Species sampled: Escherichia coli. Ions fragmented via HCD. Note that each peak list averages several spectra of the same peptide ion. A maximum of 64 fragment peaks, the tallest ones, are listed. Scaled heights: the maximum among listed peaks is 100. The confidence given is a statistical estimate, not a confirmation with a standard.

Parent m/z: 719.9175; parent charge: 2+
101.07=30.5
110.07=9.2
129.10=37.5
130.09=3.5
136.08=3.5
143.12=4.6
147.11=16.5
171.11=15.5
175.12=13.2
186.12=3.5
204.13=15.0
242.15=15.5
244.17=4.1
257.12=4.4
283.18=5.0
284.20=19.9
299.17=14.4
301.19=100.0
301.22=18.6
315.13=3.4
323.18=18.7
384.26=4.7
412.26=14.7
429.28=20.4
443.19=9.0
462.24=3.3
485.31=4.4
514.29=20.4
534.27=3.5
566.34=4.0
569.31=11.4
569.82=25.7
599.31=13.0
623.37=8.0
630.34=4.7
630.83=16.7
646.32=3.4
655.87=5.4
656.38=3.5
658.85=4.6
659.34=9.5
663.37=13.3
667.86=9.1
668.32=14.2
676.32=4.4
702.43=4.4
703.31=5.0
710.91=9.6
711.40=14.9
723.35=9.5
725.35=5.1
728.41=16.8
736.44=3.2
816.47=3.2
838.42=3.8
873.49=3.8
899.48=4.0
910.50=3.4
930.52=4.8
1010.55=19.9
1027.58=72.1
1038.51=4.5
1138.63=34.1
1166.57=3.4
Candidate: IGIQPGHIH[Carbamidomethyl]KPGK (prob. 98%)
Modified residues: carbamidomethylation on H9; Explained intensity: 74%; Backbone bonds with an ion: 12 of 12; Protein match: Succinate--CoA ligase [ADP-forming] subunit alpha (sucD, P0AGE9); Position in protein: 135-147; Organism: Escherichia coli; Residues whose order the peaks leave open: none
Peak identities: 101.07 is immonium Q, 110.07 is immonium H, 129.10 is y1-H2O, 130.09 is y1-NH3, 143.12 is a2, 147.11 is y1, 171.11 is b2, 186.12 is y2-H2O, 204.13 is y2, 242.15 is int(IQ), 283.18 is y3-H2O, 284.20 is b3, 299.17 is int(GIQ), 301.19 is y3, 323.18 is int(H[Carbamidomethyl]K), 384.26 is a4, 412.26 is b4, 429.28 is y4, 514.29 is y9++, 566.34 is b6, 569.82 is b10++, 599.31 is int(PGHIH[Carbamidomethyl]), 623.37 is y5, 663.37 is y12++, 710.91 is p-H2O++, 711.40 is p-NH3++, 736.44 is y6, 816.47 is b8, 873.49 is y7, 930.52 is y8, 1010.55 is b9, 1027.58 is y9, 1138.63 is b10